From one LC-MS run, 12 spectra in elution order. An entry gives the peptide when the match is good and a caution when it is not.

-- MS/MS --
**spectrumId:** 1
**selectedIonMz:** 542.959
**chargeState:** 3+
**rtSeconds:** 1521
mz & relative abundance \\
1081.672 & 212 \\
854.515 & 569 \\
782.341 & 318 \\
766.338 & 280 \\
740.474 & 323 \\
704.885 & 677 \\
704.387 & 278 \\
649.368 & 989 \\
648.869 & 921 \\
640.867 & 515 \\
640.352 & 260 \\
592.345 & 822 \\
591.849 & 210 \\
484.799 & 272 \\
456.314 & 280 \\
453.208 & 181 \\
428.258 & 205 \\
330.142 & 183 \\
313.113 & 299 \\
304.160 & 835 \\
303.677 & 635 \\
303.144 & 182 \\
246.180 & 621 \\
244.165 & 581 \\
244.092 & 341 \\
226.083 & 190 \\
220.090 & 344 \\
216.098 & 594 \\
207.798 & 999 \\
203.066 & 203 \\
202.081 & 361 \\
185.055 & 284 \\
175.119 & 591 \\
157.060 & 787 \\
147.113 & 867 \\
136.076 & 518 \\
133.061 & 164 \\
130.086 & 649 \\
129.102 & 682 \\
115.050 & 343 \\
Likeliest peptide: SNQNTNIN(deam)QRPIVK [low]; else SNQNTN(deam)INQRPIVK [very low]; else SNQN(deam)TNINQRPIVK [very low]
Too few site-determining ions to place the modification firmly.
Fragment ions (top candidate): y1-H2O 129.102 | y1-NH3 130.086 | y1 147.113 | b2-NH3 185.055 | b2 202.081 | y2 246.180 | b3-NH3 313.113 | b3 330.142 | y7 2+ 428.258 | y4 456.314 | y8 2+ 484.799 | y10 2+ 592.345 | y11-H2O 2+ 640.352 | y11 2+ 649.368 | y12-H2O 2+ 704.387 | y12-NH3 2+ 704.885 | y6 740.474

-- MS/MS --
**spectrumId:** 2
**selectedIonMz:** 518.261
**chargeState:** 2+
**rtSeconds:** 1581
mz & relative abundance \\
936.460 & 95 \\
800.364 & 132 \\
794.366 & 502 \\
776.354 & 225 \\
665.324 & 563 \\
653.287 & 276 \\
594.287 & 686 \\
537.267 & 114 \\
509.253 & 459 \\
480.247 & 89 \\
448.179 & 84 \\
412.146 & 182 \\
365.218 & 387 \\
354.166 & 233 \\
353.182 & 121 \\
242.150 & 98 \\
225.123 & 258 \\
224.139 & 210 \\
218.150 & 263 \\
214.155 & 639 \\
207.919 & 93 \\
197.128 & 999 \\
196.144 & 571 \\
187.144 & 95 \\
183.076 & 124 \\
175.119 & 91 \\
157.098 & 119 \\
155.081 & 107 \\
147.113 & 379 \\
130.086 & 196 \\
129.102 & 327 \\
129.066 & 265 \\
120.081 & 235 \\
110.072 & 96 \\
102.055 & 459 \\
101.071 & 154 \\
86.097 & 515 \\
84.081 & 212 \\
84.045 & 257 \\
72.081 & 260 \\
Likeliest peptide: unknown

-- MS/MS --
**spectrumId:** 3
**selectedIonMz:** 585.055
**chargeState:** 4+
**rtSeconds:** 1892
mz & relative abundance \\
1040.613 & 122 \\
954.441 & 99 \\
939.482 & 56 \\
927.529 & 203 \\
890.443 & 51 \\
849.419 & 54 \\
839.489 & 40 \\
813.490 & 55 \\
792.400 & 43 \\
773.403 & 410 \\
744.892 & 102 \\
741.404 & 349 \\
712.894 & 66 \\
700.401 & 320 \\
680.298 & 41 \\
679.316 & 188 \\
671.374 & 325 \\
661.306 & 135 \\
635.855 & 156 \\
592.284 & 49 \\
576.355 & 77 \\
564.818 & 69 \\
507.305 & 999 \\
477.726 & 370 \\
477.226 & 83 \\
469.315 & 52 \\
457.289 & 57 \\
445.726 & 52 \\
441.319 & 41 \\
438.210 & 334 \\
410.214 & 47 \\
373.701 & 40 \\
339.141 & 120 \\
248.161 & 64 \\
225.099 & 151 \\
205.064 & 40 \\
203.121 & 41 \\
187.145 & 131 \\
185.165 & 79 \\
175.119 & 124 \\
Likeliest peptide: no reliable match

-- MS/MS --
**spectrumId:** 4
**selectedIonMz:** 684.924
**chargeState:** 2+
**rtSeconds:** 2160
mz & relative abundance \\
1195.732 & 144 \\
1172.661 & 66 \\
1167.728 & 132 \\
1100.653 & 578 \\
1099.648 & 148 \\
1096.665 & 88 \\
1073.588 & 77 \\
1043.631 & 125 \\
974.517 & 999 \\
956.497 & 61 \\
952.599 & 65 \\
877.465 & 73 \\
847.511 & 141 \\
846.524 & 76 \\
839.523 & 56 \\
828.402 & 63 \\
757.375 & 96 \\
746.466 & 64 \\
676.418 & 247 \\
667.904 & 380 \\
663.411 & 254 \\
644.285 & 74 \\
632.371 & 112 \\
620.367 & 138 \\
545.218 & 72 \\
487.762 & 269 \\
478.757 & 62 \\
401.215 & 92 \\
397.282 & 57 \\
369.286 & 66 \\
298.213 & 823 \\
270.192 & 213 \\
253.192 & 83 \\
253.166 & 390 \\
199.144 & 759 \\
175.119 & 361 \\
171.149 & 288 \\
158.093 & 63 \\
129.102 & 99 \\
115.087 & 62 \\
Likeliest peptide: no peptide assigned

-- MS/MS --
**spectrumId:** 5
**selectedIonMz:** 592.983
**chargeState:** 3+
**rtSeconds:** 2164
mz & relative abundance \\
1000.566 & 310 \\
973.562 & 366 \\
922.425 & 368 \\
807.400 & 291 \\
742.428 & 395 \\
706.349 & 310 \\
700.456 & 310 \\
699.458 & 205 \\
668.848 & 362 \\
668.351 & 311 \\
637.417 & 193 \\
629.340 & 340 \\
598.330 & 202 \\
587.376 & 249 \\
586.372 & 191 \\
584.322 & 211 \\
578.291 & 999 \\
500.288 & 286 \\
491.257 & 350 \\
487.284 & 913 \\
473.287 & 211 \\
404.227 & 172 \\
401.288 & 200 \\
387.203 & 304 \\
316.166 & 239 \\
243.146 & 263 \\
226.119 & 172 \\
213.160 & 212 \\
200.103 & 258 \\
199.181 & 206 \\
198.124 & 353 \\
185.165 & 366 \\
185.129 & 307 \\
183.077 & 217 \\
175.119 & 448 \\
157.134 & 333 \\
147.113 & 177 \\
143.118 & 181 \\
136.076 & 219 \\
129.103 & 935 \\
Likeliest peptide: (cam)-GKPFAALLDTQSSTAGR [low]; else GK(cam)PFAALLDTQSSTAGR [very low]
Too few site-determining ions to place the modification firmly.
Fragment ions (top candidate): y1 175.119 | b2-NH3 226.119 | b2 243.146 | int. PFA 316.166 | y4-NH3 387.203 | y4 404.227 | y5 491.257 | int. PFAAL 500.288 | y6 578.291 | b6 629.340 | y7 706.349 | b7 742.428 | y8 807.400 | y9 922.425

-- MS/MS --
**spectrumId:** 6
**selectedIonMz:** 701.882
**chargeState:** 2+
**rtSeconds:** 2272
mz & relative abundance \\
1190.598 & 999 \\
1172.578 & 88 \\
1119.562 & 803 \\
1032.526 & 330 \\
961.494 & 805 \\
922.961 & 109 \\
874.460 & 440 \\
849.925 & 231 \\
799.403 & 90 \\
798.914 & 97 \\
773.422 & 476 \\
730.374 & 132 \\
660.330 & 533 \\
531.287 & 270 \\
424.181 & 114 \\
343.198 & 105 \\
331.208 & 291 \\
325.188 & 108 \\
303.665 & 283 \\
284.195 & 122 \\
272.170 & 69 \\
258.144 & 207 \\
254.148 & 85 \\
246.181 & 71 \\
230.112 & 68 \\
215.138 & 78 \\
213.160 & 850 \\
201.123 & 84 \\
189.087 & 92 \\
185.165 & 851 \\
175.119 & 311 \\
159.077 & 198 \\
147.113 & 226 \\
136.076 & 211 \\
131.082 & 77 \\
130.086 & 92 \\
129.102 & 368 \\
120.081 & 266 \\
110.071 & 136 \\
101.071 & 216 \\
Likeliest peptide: VLASASTLEAE(cam)VR [low]
Fragment ions: int. AS-CO 131.082 | int. AS 159.077 | y1 175.119 | a2 185.165 | int. ST 189.087 | b2 213.160 | int. TL 215.138 | int. ASA 230.112 | b3 284.195 | int. LASA 343.198 | y4 531.287 | y5 660.330 | y7 874.460 | y8 961.494 | y9 1032.526 | y10 1119.562 | y11-H2O 1172.578 | y11 1190.598

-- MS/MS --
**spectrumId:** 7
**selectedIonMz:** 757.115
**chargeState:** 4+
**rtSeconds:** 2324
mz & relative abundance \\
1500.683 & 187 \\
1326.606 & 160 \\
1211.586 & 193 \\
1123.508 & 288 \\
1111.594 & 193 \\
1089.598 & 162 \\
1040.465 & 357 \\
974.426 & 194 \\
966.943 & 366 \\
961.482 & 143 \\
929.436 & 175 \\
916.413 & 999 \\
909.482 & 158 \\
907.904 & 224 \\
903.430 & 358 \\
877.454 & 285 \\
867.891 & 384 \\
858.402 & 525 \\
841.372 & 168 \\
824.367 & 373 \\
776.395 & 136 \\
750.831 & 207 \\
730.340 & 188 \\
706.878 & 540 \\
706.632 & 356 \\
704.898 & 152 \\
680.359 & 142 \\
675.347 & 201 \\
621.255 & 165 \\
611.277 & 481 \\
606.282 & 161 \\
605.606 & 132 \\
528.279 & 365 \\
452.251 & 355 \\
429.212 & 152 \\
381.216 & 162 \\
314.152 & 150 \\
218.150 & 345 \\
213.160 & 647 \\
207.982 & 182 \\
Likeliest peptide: LVDGAGKVFSTQAFNNDAMQAQYDAYAK with an M+2 precursor [moderate]; else LVDGAGKVFGTQQFQNDAMSAQYDAYAK with an M+2 precursor [very low]
More than one peptide fits the precursor and some of the fragments.
Fragment ions (top candidate): b2 213.160 | y2 218.150 | y3 381.216 | y4 452.251 | y6 730.340 | y7-NH3 841.372 | y7 858.402 | y8 929.436 | y9-NH3 1040.465

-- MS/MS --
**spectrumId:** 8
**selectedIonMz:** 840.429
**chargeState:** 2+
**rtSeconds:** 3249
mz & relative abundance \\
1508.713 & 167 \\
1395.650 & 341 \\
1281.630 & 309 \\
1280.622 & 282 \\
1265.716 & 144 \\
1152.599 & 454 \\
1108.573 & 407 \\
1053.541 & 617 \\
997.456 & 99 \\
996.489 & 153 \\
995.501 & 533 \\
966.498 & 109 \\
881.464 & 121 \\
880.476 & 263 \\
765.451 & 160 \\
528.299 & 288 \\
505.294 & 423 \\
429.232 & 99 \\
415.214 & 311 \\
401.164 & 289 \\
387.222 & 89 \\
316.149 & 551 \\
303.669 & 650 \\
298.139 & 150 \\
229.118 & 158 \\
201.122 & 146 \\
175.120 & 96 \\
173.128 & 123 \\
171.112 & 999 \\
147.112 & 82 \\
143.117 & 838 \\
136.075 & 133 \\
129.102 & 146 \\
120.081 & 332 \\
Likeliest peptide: AVLDGDLDDFISASLK with an M+1 precursor [very high]
Theoretical neutral mass: 1677.8461 Da
Fragment ions: immonium F 120.081 | y1-H2O 129.102 | a2 143.117 | y1 147.112 | b2 171.112 | int. IS-CO 173.128 | int. IS 201.122 | int. LD 229.118 | int. LDGD 401.164 | y5 505.294 | y7 765.451 | y8 880.476 | y9 995.501 | y10 1108.573 | y12 1280.622 | y12 iso1 1281.630 | y13 1395.650

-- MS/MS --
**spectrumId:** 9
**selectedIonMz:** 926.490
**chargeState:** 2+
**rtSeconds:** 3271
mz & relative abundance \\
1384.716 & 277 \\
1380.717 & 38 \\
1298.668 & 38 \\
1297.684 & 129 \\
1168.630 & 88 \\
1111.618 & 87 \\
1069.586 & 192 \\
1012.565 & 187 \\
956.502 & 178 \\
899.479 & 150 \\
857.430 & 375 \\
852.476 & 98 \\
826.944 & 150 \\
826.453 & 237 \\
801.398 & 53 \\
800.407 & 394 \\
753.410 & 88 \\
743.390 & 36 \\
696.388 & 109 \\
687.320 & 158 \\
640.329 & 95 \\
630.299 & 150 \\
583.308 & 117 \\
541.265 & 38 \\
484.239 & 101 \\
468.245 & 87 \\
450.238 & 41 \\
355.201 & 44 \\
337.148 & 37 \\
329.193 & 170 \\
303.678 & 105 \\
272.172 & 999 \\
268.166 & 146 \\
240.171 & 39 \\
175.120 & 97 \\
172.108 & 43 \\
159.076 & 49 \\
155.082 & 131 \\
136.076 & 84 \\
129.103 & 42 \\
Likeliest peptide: EAPGLSEVLVGLGWD(cam)PR [moderate]
Fragment ions: int. PG 155.082 | y1 175.120 | int. PGL 268.166 | y2 272.172 | b4-H2O 337.148 | int. PGLS 355.201 | b5-H2O 450.238 | b5 468.245 | int. PGLSE 484.239 | int. PGLSEV 583.308 | y4 630.299 | y5 687.320 | y6 800.407 | y15 2+ 826.453 | y7 857.430 | y8 956.502 | y9 1069.586 | y10 1168.630 | y11 1297.684 | y12 1384.716

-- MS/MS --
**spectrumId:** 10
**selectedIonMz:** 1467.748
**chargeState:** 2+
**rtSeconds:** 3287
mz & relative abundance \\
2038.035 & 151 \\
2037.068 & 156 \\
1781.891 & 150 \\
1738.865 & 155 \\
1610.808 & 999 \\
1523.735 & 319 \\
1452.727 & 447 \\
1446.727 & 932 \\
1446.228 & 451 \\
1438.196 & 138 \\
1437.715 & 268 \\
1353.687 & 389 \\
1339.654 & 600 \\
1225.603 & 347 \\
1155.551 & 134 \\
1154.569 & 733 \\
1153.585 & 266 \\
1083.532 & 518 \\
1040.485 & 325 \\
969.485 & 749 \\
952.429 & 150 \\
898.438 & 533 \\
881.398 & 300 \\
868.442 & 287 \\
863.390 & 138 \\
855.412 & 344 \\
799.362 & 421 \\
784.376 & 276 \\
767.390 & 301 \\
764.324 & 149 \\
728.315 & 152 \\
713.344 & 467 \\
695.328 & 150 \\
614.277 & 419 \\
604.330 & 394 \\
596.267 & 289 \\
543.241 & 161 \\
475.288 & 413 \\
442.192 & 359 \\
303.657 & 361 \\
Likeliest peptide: NAPAGSETAVAALK(carb)SALNAANTTYETVQK [high]
Theoretical neutral mass: 2933.4730 Da
Fragment ions: int. PAGSE 442.192 | y4 475.288 | int. PAGSET 543.241 | y5 604.330 | b8 728.315 | y6 767.390 | b9 799.362 | y7 868.442 | b10-NH3 881.398 | b10 898.438 | b11-NH3 952.429 | y8 969.485 | b12 1040.485 | y9 1083.532 | b13 1153.585 | y10 1154.569 | y11 1225.603 | y12 1339.654 | y13 1452.727 | y15 1610.808 | y16 1781.891 | y19 2037.068

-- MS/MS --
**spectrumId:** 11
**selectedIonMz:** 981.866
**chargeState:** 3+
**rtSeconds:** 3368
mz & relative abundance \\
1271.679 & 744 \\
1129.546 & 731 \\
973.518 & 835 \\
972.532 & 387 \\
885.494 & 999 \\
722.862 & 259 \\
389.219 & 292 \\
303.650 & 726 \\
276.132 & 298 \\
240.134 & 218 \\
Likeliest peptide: QFLQLMEKPDVDLIEGLSPAISIEQK with an M+2 precursor [low]
Fragment ions: b2 276.132 | b3 389.219 | b12 2+ 722.862 | y8 885.494 | y9 972.532 | y12 1271.679

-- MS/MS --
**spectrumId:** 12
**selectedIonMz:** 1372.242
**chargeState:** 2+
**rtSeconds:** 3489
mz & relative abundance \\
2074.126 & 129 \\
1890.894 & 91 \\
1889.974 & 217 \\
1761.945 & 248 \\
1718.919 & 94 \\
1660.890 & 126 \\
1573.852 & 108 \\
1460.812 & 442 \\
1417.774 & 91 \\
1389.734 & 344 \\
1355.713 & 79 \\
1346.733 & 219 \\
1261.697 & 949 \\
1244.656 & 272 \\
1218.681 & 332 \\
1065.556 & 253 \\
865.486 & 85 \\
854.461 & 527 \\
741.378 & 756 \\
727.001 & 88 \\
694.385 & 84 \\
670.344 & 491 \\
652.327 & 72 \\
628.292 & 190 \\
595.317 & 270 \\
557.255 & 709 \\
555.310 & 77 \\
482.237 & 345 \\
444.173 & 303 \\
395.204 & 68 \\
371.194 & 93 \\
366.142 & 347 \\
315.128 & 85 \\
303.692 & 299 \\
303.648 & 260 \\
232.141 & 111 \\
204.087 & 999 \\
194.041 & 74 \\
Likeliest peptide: unassigned

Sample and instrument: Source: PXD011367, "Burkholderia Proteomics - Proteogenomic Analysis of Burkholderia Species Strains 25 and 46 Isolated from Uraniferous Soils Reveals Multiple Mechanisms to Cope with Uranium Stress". This one is from Burkholderia sp. H5.7(2011). Cell pellets lysed in SDS buffer with freeze-thaw and bead beating; SDS-PAGE lanes cut into four sections, in-gel trypsin digestion; nanoLC C18 60 min gradient, Q Exactive HF data-dependent MS/MS; three technical replicates. Sample conditions: strain: SRS-46; genome: SAMN08567954; material: cells; treatment: uranyl nitrate; dose: 1000 µM uranium; time: 1 day; medium: 4 M medium with 0.04% yeast extract. Digestion of the proteins employed trypsin.